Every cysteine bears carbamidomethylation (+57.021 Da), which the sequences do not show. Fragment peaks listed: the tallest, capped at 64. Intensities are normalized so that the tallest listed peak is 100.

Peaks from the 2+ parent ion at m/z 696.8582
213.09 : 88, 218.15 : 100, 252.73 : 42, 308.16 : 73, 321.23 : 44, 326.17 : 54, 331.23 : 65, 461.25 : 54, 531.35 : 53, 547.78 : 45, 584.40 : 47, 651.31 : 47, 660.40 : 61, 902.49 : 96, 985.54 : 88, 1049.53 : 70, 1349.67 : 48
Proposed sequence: ETIM(+15.99)NQEK(+72.02)LAK, probability 90%
Mods: oxidation on M4 and lactylation on K8
Precursor error: +3.7 ppm
Explained intensity: 63%
Bonds covered: 6 of 10
From protein: Transcription factor BTF3 (BTF3, P20290)
Location: 47-57
Neutral mass: 1391.702 Da
Residues whose order the peaks leave open: E1-I3, N5-Q6, A10-K11
Marked peaks:
218.15  y2
331.23  y3
531.35  y4
660.40  y5
902.49  y7
1049.53  y8
985.54  y8-CH4SO
213.09  b2-H2O
326.17  b3-H2O

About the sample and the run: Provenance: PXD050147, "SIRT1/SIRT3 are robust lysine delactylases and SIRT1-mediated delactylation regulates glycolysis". The sample material stems from Homo sapiens. HepG2 cell lysates were digested in solution with trypsin. Peptides were enriched with pan anti-Kla or pan anti-Kac antibody beads in NETN buffer, eluted with 0.1% TFA, and analysed label-free on a Q Exactive HF. Sample details: strain: HepG2; material: cells; health: hepatoblastoma; genotype: wild type; extract: lysine lactylation peptide enrichment (pan anti-Kla). The protease used was trypsin. Instrument and fragmentation method: Q Exactive HF, HCD.